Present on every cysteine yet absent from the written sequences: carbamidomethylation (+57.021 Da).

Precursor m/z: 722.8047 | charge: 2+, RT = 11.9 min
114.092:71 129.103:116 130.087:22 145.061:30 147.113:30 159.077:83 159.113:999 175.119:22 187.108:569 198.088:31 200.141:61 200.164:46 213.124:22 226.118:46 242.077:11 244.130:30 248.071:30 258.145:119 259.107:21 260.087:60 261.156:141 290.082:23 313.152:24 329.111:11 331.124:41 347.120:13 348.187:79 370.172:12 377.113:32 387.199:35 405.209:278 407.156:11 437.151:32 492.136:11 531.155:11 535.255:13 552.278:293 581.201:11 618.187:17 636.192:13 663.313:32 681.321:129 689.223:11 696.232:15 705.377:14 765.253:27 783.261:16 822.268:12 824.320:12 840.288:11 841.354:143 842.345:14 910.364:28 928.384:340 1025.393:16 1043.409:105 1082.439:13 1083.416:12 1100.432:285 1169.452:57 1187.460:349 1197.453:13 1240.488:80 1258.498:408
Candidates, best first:
#1 SVASGDSCEFGSNK - 99%
Mods: only the fixed ones
Molecular formula: C57H89N17O25S
Monoisotopic mass: 1443.5936 Da
Share of listed intensity explained: 90%
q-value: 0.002
Protein match: Phosphate carrier protein, mitochondrial (PiC, A0A7M7R8K0)
Location: 43-56
Taxon: Apis mellifera
Precursor neutral mass: 1443.595 Da
Termini: one end was not made by the enzyme
Fragment annotation:
129.103: y1-H2O
130.087: y1-NH3
145.061: internal-SG
147.113: y1
159.077: internal-AS
159.113: a2
187.108: b2
242.077: internal-SGD-H2O
244.130: y2-NH3
248.071: internal-SC
258.145: b3
260.087: internal-SGD
261.156: y2
290.082: internal-CE
331.124: internal-ASGD
347.120: internal-SGDS
348.187: y3
377.113: internal-SCE
387.199: y4-H2O
405.209: y4
437.151: internal-CEF
492.136: internal-DSCE
535.255: y5-NH3
552.278: y5
663.313: y6-H2O
681.321: y6
824.320: y7-NH3
841.354: y7
910.364: y8-H2O
928.384: y8
1025.393: y9-H2O
1043.409: y9
1100.432: y10
1169.452: y11-H2O
1187.460: y11
1240.488: y12-H2O
1258.498: y12

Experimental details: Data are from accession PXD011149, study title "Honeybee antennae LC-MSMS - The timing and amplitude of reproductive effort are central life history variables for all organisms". Organism: Apis mellifera. Digestion: trypsin. Measurements were performed with Q Exactive as the instrument.